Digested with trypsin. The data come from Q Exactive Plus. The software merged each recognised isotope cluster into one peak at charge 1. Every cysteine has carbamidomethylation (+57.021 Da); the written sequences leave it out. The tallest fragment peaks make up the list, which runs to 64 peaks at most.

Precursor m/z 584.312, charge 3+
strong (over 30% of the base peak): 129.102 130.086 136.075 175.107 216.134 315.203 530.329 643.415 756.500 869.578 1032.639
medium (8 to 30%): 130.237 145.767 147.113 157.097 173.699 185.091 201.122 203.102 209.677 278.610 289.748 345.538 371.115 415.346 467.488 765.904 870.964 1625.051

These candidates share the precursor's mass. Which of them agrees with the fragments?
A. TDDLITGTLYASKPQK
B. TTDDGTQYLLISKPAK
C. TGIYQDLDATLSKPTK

TTDDGTQYLLISKPAK, choice B. In terms of matched b and y ions, the counts are 1 for A, 8 for B and 1 for C.

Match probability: 99%
Fragment assignments:
129.102 → y1-H2O
130.086 → y1-NH3
136.075 → Imm-Y
147.113 → y1
175.107 → a2
185.091 → b2-H2O
201.122 → y2-NH3
203.102 → b2
216.134 → SK internal
315.203 → y3
530.329 → y5
643.415 → y6
756.500 → y7
765.904 → y14-H2O++
869.578 → y8
1032.639 → y9